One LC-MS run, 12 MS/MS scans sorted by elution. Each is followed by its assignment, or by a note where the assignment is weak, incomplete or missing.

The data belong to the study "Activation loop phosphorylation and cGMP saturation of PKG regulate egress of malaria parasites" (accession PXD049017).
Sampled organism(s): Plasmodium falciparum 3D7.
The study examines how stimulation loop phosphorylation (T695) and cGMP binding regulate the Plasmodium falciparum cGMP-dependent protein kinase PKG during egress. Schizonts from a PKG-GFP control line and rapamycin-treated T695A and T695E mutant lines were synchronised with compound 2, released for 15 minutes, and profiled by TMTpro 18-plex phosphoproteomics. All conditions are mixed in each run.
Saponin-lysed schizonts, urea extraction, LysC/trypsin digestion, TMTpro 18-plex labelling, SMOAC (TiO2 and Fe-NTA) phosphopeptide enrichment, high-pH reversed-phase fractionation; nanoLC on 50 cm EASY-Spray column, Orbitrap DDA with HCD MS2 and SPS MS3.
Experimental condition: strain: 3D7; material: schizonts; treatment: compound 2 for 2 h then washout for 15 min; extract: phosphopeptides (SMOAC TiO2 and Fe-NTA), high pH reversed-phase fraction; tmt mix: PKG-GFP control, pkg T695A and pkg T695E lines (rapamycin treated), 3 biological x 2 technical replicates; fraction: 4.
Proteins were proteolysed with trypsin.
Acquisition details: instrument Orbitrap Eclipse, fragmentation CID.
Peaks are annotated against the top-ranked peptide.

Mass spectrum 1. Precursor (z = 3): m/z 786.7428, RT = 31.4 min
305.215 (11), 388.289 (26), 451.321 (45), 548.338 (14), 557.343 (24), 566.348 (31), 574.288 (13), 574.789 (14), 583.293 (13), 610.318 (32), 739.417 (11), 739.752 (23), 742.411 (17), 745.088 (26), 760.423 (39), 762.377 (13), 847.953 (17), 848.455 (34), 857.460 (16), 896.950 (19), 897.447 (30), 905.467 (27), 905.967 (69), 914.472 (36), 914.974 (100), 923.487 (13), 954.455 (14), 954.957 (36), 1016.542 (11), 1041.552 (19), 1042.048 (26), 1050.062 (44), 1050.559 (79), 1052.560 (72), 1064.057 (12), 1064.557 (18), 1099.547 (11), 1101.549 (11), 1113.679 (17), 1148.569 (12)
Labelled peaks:
ion	m/z
y1 +K(tmtpro)	451.321
y2 +D	566.348
y4 +K(tmtpro)D	1113.679
y4++	557.343
b10++	896.950
b11++ +D	954.455
y2-H2O	548.338
b8-H3PO4++	574.288
b10-H3PO4++	847.953
b11-H3PO4++	905.467
intact tag	305.215
b8-H3PO4++ M+1	574.789
b10-H3PO4++ M+1	848.455
b10++ M+1	897.447
Putative peptide: (tmtpro)-NS(ph)TARSEDK(tmtpro)DDK(tmtpro) (confidence 45%); (tmtpro)-NSTARS(ph)EDK(tmtpro)DDK(tmtpro) (confidence 20%); (tmtpro)-NST(ph)ARSEDK(tmtpro)DDK(tmtpro) (confidence 20%)
Protein: Uncharacterized protein (PF3D7_0918700, Q8I2W6)

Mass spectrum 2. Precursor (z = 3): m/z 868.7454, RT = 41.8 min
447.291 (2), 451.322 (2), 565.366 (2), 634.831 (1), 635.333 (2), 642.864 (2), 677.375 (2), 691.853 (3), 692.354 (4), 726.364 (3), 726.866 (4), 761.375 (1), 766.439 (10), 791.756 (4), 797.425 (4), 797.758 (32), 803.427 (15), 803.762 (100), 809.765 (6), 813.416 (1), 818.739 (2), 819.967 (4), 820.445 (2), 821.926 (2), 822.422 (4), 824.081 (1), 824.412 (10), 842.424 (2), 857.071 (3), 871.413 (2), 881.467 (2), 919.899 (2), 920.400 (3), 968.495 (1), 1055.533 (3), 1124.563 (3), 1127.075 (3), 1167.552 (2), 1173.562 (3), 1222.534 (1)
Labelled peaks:
ion	m/z
y1 +K(tmtpro)	451.322
y2 +N	565.366
y4 +SN	766.439
y5 +D	881.467
y6 +S	968.495
y7 +S	1055.533
y8 +S(ph)	1222.534
b5++	634.831
b6++ +N	691.853
b10++	919.899
y8-H3PO4	1124.563
b3-H3PO4++	447.291
b6-H3PO4++	642.864
b7-H3PO4++	726.364
b5++ M+1	635.333
b6++ M+1	692.354
b7-H3PO4++ M+1	726.866
b10++ M+1	920.400
Putative peptide: (tmtpro)-S(ph)K(tmtpro)SNYNS(ph)SSDSNNK(tmtpro) (confidence 45%); (tmtpro)-SK(tmtpro)S(ph)NYNS(ph)SSDSNNK(tmtpro) (confidence 40%)
Protein: CRAL/TRIO domain-containing protein, putative (PF3D7_0920700, Q8I2U6)

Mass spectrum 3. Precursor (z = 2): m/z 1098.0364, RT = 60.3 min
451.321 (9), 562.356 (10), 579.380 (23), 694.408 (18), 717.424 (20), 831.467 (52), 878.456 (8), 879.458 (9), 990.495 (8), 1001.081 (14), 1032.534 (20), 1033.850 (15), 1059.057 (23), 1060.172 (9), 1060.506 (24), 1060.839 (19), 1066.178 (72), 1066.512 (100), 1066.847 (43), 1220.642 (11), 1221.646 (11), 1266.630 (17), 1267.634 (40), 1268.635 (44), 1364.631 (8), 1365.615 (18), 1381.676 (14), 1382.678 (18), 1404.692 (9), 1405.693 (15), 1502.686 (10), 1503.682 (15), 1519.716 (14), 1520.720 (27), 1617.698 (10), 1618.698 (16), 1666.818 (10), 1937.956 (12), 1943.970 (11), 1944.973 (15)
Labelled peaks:
ion	m/z
y1 +K(tmtpro)	451.321
y2 +Q	579.380
y3 +D	694.408
b4	717.424
b5 +N	831.467
y2-NH3	562.356
y5-H3PO4	878.456
y8-H3PO4	1266.630
y5-H3PO4 M+1	879.458
Putative peptide: (tmtpro)-QNGINPYQS(ph)DDQK(tmtpro) (confidence 98%)
Theoretical neutral mass: 2194.0553 Da
Matched intensity: 20%
Protein: DNA-directed DNA polymerase (PF3D7_0630300, C6KTD8)

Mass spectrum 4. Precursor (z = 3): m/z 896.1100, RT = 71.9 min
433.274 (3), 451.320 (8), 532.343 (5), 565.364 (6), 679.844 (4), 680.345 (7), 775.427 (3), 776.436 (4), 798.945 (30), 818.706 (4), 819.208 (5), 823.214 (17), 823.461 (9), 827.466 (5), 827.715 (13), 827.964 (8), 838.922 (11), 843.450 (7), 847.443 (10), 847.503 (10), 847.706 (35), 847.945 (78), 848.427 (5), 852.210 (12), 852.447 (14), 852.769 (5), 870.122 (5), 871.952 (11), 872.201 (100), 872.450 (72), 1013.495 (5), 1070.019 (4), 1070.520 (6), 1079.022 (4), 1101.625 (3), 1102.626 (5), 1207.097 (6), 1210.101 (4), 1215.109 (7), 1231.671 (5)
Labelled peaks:
ion	m/z
y1 +K(tmtpro)	451.320
y2 +N	565.364
b1 +(tmtpro)-Q	433.274
b2 +V	532.343
b4 +EN	775.427
b7 +INV	1101.625
y9-H3PO4++	679.844
y9-H3PO4++ M+1	680.345
b7 M+1	1102.626
Putative peptide: (tmtpro)-QVENINVEIS(ph)NDNMHNK(tmtpro) (confidence 90%)
Theoretical neutral mass: 2685.3079 Da
Matched intensity: 8%
Protein: Serine/threonine-protein phosphatase (PF3D7_1018200, C6S3C9)

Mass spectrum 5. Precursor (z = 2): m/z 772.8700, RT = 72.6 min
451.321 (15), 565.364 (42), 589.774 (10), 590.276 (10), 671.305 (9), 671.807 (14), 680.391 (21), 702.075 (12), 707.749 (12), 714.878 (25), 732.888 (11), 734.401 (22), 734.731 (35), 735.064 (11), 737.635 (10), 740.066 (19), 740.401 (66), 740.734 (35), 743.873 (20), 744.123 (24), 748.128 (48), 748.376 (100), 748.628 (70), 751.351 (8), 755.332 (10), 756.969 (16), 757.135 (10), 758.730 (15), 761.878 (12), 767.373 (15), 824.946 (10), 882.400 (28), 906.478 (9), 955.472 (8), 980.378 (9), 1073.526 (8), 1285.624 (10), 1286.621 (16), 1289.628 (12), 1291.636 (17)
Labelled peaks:
ion	m/z
y1 +K(tmtpro)	451.321
y2 +N	565.364
y3 +D	680.391
y6 +FMD	1073.526
b5	980.378
b4-H3PO4	767.373
b5-H3PO4	882.400
Putative peptide: (tmtpro)-S(ph)FMDDNK(tmtpro) (confidence 99%)
Theoretical neutral mass: 1543.7239 Da
Matched intensity: 16%
Protein: RAVE complex protein Rav1 C-terminal domain-containing protein (PF3D7_0804500, A0A143ZZV5)

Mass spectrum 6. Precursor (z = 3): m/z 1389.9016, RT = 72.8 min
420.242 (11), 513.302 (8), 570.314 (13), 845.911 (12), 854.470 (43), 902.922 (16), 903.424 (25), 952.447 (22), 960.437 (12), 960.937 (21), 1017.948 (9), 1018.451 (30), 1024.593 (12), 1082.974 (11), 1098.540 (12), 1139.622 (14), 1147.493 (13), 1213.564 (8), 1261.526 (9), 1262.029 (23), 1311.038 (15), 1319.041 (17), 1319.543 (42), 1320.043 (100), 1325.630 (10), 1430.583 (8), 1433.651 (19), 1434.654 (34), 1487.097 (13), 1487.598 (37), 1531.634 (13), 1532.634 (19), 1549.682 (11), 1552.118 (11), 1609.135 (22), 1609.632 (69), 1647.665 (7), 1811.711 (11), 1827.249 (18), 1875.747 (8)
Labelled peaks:
ion	m/z
y6	952.447
y11	1531.634
b1 +(tmtpro)-D	420.242
b4 +K(tmtpro)GD	1024.593
b5 +D	1139.622
b5++	570.314
b10++	902.922
b11++ +D	960.437
b12++ +D	1017.948
b16++	1261.526
b17++ +D	1319.041
y6-H3PO4	854.470
y8-H3PO4	1098.540
y9-H3PO4	1213.564
y11-H3PO4	1433.651
b10++ M+1	903.424
b11++ M+1	960.937
b16++ M+1	1262.029
b17++ M+1	1319.543
b17++ M+2	1320.043
y11 M+1	1532.634
Putative peptide: (tmtpro)-DK(tmtpro)GDDEEYEDDDEENDDGYDEDGGGS(ph)YK(tmtpro) (confidence 90%)
Theoretical neutral mass: 4166.6855 Da
Matched intensity: 57%
Protein: Uncharacterized protein (PF3D7_1443100, Q8IL40)

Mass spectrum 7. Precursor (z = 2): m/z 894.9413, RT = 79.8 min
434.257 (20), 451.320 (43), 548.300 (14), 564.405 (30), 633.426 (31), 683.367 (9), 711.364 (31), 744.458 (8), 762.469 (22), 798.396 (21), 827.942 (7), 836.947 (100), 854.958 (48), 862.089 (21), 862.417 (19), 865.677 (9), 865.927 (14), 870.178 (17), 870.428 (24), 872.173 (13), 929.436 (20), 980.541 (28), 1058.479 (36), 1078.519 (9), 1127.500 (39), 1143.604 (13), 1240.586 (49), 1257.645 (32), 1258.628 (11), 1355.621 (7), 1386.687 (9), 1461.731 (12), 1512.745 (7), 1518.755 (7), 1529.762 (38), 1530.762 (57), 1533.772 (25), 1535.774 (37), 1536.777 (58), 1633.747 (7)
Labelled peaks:
ion	m/z
y1 +K(tmtpro)	451.320
y2 +L	564.405
y6	1078.519
y8 +NY	1355.621
b1 +(tmtpro)-E	434.257
b2 +N	548.300
b3 +Y	711.364
b4 +S	798.396
b5 +M	929.436
b6 +E	1058.479
y3-H3PO4	633.426
y4-H3PO4	762.469
y6-H3PO4	980.541
y7-H3PO4	1143.604
y8-H3PO4	1257.645
b7-H3PO4	1127.500
b8-H3PO4	1240.586
a3	683.367
Putative peptide: (tmtpro)-ENYSMES(ph)LK(tmtpro) (confidence 99%)
Theoretical neutral mass: 1787.8662 Da
Matched intensity: 45%
Protein: Basal complex transmembrane protein 2 (PF3D7_0704100, C0H4K4)

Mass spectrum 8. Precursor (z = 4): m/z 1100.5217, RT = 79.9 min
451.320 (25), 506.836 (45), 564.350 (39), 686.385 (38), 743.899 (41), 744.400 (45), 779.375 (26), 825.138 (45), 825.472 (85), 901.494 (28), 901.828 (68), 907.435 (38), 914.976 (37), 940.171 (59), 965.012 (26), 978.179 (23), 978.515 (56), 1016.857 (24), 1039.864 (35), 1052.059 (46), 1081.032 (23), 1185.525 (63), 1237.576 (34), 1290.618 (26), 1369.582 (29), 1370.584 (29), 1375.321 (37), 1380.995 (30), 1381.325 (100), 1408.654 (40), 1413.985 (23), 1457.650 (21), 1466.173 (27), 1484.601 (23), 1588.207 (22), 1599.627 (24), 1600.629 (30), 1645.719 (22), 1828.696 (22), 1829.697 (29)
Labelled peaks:
ion	m/z
y1 +K(tmtpro)	451.320
y3++ +EK(tmtpro)	506.836
y4++ +D	564.350
y6++ +ED	686.385
y7++ +D	743.899
y10++ +LND	914.976
y13+++ +K(tmtpro)LV	825.138
y15+++ +ND	901.494
y17+++ +DD	978.179
b4	779.375
b5 +Q	907.435
b7 +YD	1185.525
b9-H3PO4	1369.582
b10-H3PO4	1484.601
b11-H3PO4	1599.627
b13-H3PO4	1828.696
y7++ M+1	744.400
y13+++ M+1	825.472
y15+++ M+1	901.828
y17+++ M+1	978.515
b9-H3PO4 M+1	1370.584
b11-H3PO4 M+1	1600.629
b13-H3PO4 M+1	1829.697
Putative peptide: (tmtpro)-ESEEQYDS(ph)DDDNDK(tmtpro)LVLNDDEDDEK(tmtpro)K(tmtpro) (confidence 99%)
Theoretical neutral mass: 4398.0542 Da
Matched intensity: 60%
Protein: Uncharacterized protein PF3D7_1409200 (PF14_0089, Q8IM04)

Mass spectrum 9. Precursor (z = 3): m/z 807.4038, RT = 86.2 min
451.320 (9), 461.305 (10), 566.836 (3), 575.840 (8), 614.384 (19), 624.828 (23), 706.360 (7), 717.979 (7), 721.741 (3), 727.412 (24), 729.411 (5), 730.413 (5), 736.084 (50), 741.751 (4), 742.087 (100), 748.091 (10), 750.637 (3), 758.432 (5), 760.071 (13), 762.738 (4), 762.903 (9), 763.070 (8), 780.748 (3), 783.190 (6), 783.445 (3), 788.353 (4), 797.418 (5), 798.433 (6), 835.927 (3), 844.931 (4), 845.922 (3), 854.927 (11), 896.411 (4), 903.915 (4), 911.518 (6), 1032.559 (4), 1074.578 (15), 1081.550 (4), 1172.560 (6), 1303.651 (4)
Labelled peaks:
ion	m/z
y1 +K(tmtpro)	451.320
y2 +Y	614.384
y3 +D	729.411
y4 +S(ph)	896.411
y6 +YL	1172.560
b5++	624.828
b6++ +Y	706.360
b7++ +L	762.903
b9++ +S(ph)D	903.915
y4-H3PO4	798.433
y5-H3PO4	911.518
y6-H3PO4	1074.578
y8-H3PO4	1303.651
b3-H3PO4++	461.305
b5-H3PO4++	575.840
b8-H3PO4++	797.418
b9-H3PO4++	854.927
Putative peptide: (tmtpro)-K(tmtpro)TT(ph)NDYLS(ph)DYK(tmtpro) (confidence 60%); (tmtpro)-K(tmtpro)T(ph)TNDYLS(ph)DYK(tmtpro) (confidence 35%)
Protein: Uncharacterized protein (PF3D7_1138700, Q8IHX8)

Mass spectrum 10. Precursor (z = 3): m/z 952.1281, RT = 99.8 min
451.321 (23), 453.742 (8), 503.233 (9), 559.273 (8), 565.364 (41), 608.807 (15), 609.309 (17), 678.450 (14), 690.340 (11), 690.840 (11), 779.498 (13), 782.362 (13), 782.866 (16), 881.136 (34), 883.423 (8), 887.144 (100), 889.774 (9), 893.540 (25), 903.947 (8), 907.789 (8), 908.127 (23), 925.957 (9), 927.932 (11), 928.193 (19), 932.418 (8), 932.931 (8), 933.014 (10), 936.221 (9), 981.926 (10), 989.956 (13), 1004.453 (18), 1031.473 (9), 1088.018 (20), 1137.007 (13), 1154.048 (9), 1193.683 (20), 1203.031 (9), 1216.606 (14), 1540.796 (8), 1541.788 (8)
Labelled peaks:
ion	m/z
y1 +K(tmtpro)	451.321
y2 +N	565.364
y3 +I	678.450
y4 +T	779.498
y5 +N	893.540
y8 +SNV	1193.683
b5	1004.453
b6++ +L	559.273
b7 +V	1216.606
b7++	608.807
b8++ +Y	690.340
y11-H3PO4	1540.796
b5-H3PO4++	453.742
b10-H3PO4++	782.362
b16-NH3++	1137.007
b7++ M+1	609.309
b8++ M+1	690.840
b10-H3PO4++ M+1	782.866
y11-H3PO4 M+1	1541.788
Putative peptide: (tmtpro)-RNS(ph)FDLVYS(ph)DSNVNTINK(tmtpro) (confidence 98%)
Theoretical neutral mass: 2853.3597 Da
Matched intensity: 46%
Protein: Oxidation resistance protein 1 (PF3D7_1344100, C0H5G9)

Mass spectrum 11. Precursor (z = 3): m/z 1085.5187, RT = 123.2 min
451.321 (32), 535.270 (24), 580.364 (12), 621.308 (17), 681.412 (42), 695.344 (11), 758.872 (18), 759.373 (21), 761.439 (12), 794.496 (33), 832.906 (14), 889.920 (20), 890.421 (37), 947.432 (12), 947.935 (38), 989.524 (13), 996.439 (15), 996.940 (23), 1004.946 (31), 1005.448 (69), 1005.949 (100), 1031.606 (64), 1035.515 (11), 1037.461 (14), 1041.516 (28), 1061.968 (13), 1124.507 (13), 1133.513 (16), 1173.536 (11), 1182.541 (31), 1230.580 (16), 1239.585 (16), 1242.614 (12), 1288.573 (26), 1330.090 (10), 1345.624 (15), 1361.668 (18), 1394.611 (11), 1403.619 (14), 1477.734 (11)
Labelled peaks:
ion	m/z
y1 +K(tmtpro)	451.321
y2 +E	580.364
y3 +T	681.412
y4 +I	794.496
y16++	1133.513
b2 +(tmtpro)-DD	535.270
b4 +LL	761.439
b6 +NN	989.524
b8++ +HD	621.308
b10++ +FQ	758.872
b12++ +FD	889.920
b13++ +D	947.432
b14++ +D	1004.946
y16-H2O++	1124.507
b14-NH3++	996.439
b10++ M+1	759.373
b12++ M+1	890.421
b14-NH3++ M+1	996.940
b14++ M+1	1005.448
b14++ M+2	1005.949
Putative peptide: (tmtpro)-DDLLNNHDFQFDDDVSS(ph)VITEK(tmtpro) (confidence 60%); (tmtpro)-DDLLNNHDFQFDDDVS(ph)SVITEK(tmtpro) (confidence 40%)
Protein: Plasmodium RESA N-terminal domain-containing protein (PF3D7_1252700, Q8I4Q9)

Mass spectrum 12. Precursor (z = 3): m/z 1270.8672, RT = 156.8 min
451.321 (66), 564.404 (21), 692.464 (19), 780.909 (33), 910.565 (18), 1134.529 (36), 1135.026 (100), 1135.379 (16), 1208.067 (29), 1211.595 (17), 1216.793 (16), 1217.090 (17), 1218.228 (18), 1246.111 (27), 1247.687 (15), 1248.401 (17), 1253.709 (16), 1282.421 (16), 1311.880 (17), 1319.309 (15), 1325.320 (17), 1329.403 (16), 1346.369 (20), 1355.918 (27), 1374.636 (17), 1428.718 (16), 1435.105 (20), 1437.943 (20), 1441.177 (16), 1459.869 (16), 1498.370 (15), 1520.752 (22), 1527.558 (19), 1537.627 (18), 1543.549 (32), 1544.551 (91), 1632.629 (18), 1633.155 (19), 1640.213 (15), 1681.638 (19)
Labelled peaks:
ion	m/z
y1 +K(tmtpro)	451.321
y2 +I	564.404
y3 +Q	692.464
y5 +FA	910.565
y16++	1134.529
y17++ +F	1208.067
b9	1135.379
b10 +F	1282.421
b12 +NF	1543.549
Putative peptide: (ac)-MDNMDEENNFNFPESSEVNY(ph)NEEFAQIK(tmtpro) (confidence 40%); (ac)-MDNMDEENNFNFPESS(ph)EVNYNEEFAQIK(tmtpro) (confidence 25%); (ac)-MDNMDEENNFNFPES(ph)SEVNYNEEFAQIK(tmtpro) (confidence 25%)
Protein: Uncharacterized protein (PF3D7_0709500, Q8IBZ4)